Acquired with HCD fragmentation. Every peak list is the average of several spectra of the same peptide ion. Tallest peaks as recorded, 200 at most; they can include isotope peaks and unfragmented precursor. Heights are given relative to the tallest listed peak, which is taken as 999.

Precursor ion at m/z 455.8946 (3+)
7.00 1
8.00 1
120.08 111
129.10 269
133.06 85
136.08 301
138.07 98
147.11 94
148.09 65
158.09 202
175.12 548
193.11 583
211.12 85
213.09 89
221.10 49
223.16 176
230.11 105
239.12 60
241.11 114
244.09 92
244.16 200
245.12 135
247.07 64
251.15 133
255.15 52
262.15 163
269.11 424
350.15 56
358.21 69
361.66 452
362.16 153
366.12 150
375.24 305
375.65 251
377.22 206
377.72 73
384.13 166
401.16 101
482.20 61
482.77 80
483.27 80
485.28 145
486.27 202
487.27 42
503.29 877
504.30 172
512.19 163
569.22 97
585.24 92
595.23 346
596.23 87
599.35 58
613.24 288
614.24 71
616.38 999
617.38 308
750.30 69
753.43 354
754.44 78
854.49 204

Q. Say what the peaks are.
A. 158.09 y1-NH3+ | 175.12 y1+ | 211.12 int TH-CO | 221.10 int TH-H2O | 223.16 int HL-CO | 230.11 int QT | 239.12 int TH | 241.11 a2+ | 244.09 int DQ | 245.12 y2-NH3+ | 247.07 int MD | 251.15 int HL | 262.15 y2+ | 269.11 b2+ | 358.21 y3-NH3+ | 366.12 b3-H2O+ | 375.24 y3+ | 375.65 b6++ | 377.22 y6++ | 377.72 y6++ iso1 | 384.13 b3+ | 482.20 int DQTH | 482.77 y8-H2O++ | 483.27 y8-H2O++ iso1 | 485.28 y4-H2O+ | 486.27 y4-NH3+ | 487.27 y4-NH3+ iso1 | 503.29 y4+ | 504.30 y4+ iso1 | 512.19 b4+ | 585.24 a5+ | 595.23 b5-H2O+ | 596.23 b5-H2O+ iso1 | 599.35 y5-NH3+ | 613.24 b5+ | 614.24 b5+ iso1 | 616.38 y5+ | 617.38 y5+ iso1 | 750.30 b6+ | 753.43 y6+ | 754.44 y6+ iso1 | 854.49 y7+

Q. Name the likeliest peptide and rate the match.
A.
* HMDQTHLQLSR (prob. 0.99)

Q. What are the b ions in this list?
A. b2, b3, b4, b5 and b6.

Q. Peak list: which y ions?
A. y1, y2, y3, y4, y5, y6 and y7.

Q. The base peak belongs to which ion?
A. The annotation at m/z 616.38 is y5+, which stands for the last 5 residues (LQLSR), charge 1+.